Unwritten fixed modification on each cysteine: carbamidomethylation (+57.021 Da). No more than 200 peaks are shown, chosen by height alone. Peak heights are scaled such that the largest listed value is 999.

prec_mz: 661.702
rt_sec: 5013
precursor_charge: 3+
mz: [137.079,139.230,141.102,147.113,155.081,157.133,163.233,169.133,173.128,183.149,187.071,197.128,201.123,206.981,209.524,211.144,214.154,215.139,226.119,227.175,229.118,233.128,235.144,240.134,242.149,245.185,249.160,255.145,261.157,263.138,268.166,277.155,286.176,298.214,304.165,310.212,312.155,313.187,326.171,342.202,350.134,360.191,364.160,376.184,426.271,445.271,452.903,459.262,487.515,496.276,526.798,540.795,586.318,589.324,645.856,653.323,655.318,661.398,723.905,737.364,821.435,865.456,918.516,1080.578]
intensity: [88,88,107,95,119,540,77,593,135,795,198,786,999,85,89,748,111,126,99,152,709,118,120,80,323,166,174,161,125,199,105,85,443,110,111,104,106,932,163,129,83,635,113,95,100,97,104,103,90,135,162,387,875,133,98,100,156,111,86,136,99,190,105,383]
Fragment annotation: 157.133 is a2, 227.175 is y2-H2O, 245.185 is y2, 313.187 is b3, 426.271 is b4, 459.262 is b8++, 540.795 is b9++, 589.324 is b10++, 645.856 is b11++, 723.905 is b13++, 1080.578 is b9
Proposed sequence: ALQIKPEHYPIVGEYLL (confidence 99%)
Mods: none | Molecular formula: C95H147N21O25 | Monoisotopic mass: 1982.0877 Da | Share of listed intensity explained: 20% | Cleavages seen: 8 of 16 | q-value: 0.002 | Protein: Flavohemoprotein (YHB1, P39676) | Residues: 87-103 | Observed mass: 1982.084 Da | Cleavage: one end was not made by the enzyme

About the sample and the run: The analysed material came from Saccharomyces cerevisiae. Cells lysed by sonication in ProteaseMAX, reduced, alkylated, trypsin digested, desalted on Oasis HLB. Nano LC C18 (120 min gradient) on Q Exactive HF, DDA top 15. Recorded for this sample: medium: YPD. enzyme=trypsin. Mass spectrometer: Q Exactive HF.